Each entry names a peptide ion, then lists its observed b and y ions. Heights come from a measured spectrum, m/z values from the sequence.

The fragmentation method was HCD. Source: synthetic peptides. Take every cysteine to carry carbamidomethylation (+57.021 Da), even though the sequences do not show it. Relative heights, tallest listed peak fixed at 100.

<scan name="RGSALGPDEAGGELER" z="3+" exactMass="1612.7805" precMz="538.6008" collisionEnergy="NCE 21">
<mass>175.119 271.656 302.158 304.162 320.182 330.669 366.188 372.199 377.696 417.246 430.709 442.217 477.736 485.283 506.246 534.757 536.749 542.305 546.288 565.260 599.278 603.310 621.802 660.331 731.368 754.384 860.411 883.427 954.464 975.438</mass>
<intensity>3 1 1 5 3 5 13 6 8 11 2 69 36 35 13 4 21 41 6 12 4 24 1 100 28 15 5 24 3 4</intensity>
<ann>"y1+" "b6++" "y5++" "y2+" "b7++" "y6++" "y7++" "b4+" "b8++" "y3+" "y8++" "b9++" "b10++" "b5+" "b11++" "b12++" "y10++" "b6+" "y4+" "y11++" "b13++" "y5+" "y12++" "y6+" "y7+" "b8+" "y8+" "b9+" "b10+" "y9+"</ann>
</scan>

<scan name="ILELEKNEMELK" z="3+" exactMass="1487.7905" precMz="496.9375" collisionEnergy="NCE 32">
<mass>147.113 227.175 260.197 356.218 389.239 446.234 485.266 510.755 520.280 567.297 615.308 631.818 649.323 688.361 763.365 891.460 1020.503 1133.587 1229.608 1262.630</mass>
<intensity>63 50 73 16 11 22 7 16 20 63 2 89 14 100 49 35 32 14 2 2</intensity>
<ann>"y1+" "b2+" "y2+" "b3+" "y3+" "y7++" "b8++" "y8++" "y4+" "y9++" "b10++" "y10++" "y5+" "y11++" "y6+" "y7+" "y8+" "y9+" "b10+" "y10+"</ann>
</scan>

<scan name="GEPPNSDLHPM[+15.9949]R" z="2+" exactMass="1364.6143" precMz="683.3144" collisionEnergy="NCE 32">
<mass>175.119 187.071 284.124 419.207 493.230 541.756 556.266 582.252 590.282 669.350 784.377 871.409 947.422 985.452 1082.505 1179.557</mass>
<intensity>3 4 2 10 2 16 3 2 100 4 1 3 2 2 9 2</intensity>
<ann>"y1+" "b2+" "b3+" "y3+" "y8++" "y9++" "y4+" "b6+" "y10++" "y5+" "y6+" "y7+" "b9+" "y8+" "y9+" "y10+"</ann>
</scan>

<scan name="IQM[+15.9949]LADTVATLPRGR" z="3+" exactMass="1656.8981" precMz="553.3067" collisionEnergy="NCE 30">
<mass>175.119 242.150 243.151 350.217 385.735 389.185 435.269 485.294 485.793 502.269 543.307 578.825 635.367 699.426 708.885 770.463 772.914</mass>
<intensity>3 35 4 1 5 12 4 4 30 1 30 53 64 1 100 2 10</intensity>
<ann>"y1+" "b2+" "y4++" "y6++" "y7++" "b3+" "y8++" "y4+" "y9++" "b4+" "y10++" "y11++" "y12++" "y6+" "y13++" "y7+" "y14++"</ann>
</scan>

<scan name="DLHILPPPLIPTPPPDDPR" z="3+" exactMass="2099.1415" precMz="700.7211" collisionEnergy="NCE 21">
<mass>272.172 345.203 366.177 387.199 393.729 397.196 442.255 479.261 496.246 498.797 552.788 555.340 592.345 603.866 654.390 689.398 696.331 754.909 786.451 793.384 857.482 894.432 963.522 991.484 996.588 1109.672 1307.772</mass>
<intensity>59 1 1 1 14 80 30 6 100 25 6 24 24 3 3 5 5 3 3 35 3 5 1 75 43 73 5</intensity>
<ann>"y2+" "b6++" "b3+" "y3+" "b7++" "y7++" "b8++" "b4+" "y9++" "b9++" "y10++" "b10++" "b5+" "b11++" "b12++" "b6+" "y6+" "y14++" "b7+" "y7+" "b16++" "y8+" "b18++" "y9+" "b9+" "b10+" "b12+"</ann>
</scan>

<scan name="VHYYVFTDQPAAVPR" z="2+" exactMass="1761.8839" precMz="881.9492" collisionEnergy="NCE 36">
<mass>175.119 237.135 272.172 371.240 400.198 442.277 513.240 513.314 563.261 610.367 662.330 738.426 853.453 954.500 1101.569 1200.637 1363.700 1526.764</mass>
<intensity>3 100 18 4 65 3 1 2 11 15 3 53 6 13 27 18 22 24</intensity>
<ann>"y1+" "b2+" "y2+" "y3+" "b3+" "y4+" "b8++" "y5+" "b4+" "y6+" "b5+" "y7+" "y8+" "y9+" "y10+" "y11+" "y12+" "y13+"</ann>
</scan>

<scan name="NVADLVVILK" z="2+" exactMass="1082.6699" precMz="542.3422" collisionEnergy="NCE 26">
<mass>147.113 214.119 260.197 285.156 373.281 400.183 472.349 571.418 684.502 799.529 870.566 969.634</mass>
<intensity>2 31 2 5 4 2 3 5 6 19 100 1</intensity>
<ann>"y1+" "b2+" "y2+" "b3+" "y3+" "b4+" "y4+" "y5+" "y6+" "y7+" "y8+" "y9+"</ann>
</scan>

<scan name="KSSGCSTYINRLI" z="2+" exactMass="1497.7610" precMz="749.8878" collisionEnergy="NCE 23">
<mass>132.102 216.134 245.186 303.166 360.188 401.287 515.330 520.218 607.250 627.798 628.414 642.324 684.340 685.840 708.298 791.477 871.361 892.525 979.557 984.445 1139.588 1196.609 1283.641 1370.673</mass>
<intensity>5 23 4 7 5 9 32 12 7 47 22 4 100 24 11 26 12 15 20 17 9 11 24 30</intensity>
<ann>"y1+" "b2+" "y2+" "b3+" "b4+" "y3+" "y4+" "b5+" "b6+" "b11++" "y5+" "y11++" "b12++" "y12++" "b7+" "y6+" "b8+" "y7+" "y8+" "b9+" "y9+" "y10+" "y11+" "y12+"</ann>
</scan>

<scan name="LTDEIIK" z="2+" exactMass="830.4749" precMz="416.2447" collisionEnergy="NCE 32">
<mass>147.113 215.139 260.197 330.166 373.281 459.209 502.324 572.293 617.350 718.398</mass>
<intensity>22 15 50 6 15 45 22 6 55 100</intensity>
<ann>"y1+" "b2+" "y2+" "b3+" "y3+" "b4+" "y4+" "b5+" "y5+" "y6+"</ann>
</scan>

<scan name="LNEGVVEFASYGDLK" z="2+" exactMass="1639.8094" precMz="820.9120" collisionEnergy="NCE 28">
<mass>147.113 228.134 260.197 357.177 375.224 414.198 432.245 513.267 595.309 612.335 682.341 707.348 741.378 753.378 900.446 1029.489 1128.557 1227.626 1284.647 1413.690</mass>
<intensity>3 32 9 12 3 11 9 14 15 3 21 3 2 20 39 59 100 10 32 19</intensity>
<ann>"y1+" "b2+" "y2+" "b3+" "y3+" "b4+" "y4+" "b5+" "y5+" "b6+" "y6+" "y13++" "b7+" "y7+" "y8+" "y9+" "y10+" "y11+" "y12+" "y13+"</ann>
</scan>

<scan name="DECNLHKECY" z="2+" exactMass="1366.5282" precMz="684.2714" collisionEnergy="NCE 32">
<mass>182.081 245.077 342.112 368.658 405.107 449.198 471.154 482.221 513.719 519.150 562.237 593.734 599.249 626.758 632.234 736.308 769.293 849.392 897.388 963.435 1026.431 1123.466 1186.462</mass>
<intensity>23 59 86 2 38 7 8 4 19 25 61 40 86 20 37 100 24 28 25 31 24 21 3</intensity>
<ann>"y1+" "b2+" "y2+" "y5++" "b3+" "b7++" "y3+" "y7++" "b8++" "b4+" "y8++" "b9++" "y4+" "y9++" "b5+" "y5+" "b6+" "y6+" "b7+" "y7+" "b8+" "y8+" "b9+"</ann>
</scan>

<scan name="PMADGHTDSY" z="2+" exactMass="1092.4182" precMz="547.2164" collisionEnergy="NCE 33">
<mass>182.081 229.101 269.113 300.138 305.126 340.138 355.650 384.140 397.651 413.163 415.165 433.170 456.679 472.186 485.188 609.245 622.247 679.268 794.295 825.320 865.332 912.352 996.373</mass>
<intensity>46 51 37 23 17 15 11 36 10 53 12 100 22 6 35 22 36 43 27 14 100 8 78</intensity>
<ann>"y1+" "b2+" "y2+" "b3+" "b6++" "y6++" "b7++" "y3+" "y7++" "b8++" "b4+" "y8++" "b9++" "b5+" "y4+" "b6+" "y5+" "y6+" "y7+" "b8+" "y8+" "b9+" "y9+"</ann>
</scan>